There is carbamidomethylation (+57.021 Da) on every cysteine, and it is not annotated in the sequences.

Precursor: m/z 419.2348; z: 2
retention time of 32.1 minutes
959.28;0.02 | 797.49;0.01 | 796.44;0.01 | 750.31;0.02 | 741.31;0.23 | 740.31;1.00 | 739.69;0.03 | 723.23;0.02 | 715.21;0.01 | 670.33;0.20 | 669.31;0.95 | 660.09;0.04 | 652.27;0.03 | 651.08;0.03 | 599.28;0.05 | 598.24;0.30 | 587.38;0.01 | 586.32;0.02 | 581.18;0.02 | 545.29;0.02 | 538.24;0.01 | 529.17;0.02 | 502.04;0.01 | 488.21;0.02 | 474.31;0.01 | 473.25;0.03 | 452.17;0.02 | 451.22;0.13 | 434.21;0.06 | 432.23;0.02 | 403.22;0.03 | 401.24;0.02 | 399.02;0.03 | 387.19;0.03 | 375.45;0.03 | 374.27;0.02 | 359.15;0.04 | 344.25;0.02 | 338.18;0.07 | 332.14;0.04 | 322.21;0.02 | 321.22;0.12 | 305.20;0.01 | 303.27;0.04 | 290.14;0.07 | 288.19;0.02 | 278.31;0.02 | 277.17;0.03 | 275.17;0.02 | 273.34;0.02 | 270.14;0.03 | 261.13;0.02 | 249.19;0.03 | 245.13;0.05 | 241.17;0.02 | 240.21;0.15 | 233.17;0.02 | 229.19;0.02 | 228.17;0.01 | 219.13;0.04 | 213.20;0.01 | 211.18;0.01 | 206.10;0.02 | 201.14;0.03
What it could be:
* PAAFLYR, probability 0.99
Precursor error: +0.7 ppm
Bonds covered: 5 of 6
Order taken from the database: Y6-R7
Peak annotations: y2 +YR 338.18; y3 +L 451.22; y4 +F 598.24; y5 +A 669.31; y6 +A 740.31; b3 +PAA 240.21; b4 +F 387.19; y2-NH3 321.22; y3-NH3 434.21; y4-NH3 581.18; a4 359.15; y3+i 452.17; y4+i 599.28; y5+i 670.33; y6+i 741.31

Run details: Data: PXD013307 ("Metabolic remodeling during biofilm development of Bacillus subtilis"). Organism(s): Bacillus subtilis subsp. subtilis NCIB 3610 = ATCC 6051 = DSM 10. Conditions of this sample: strain: NCIB 3610; material: pellicle biofilm cells; time: 28 h. Peptides were generated by digestion with trypsin. Fragmentation was carried out by HCD. Fragment masses are of low resolution, good to about 0.5 m/z.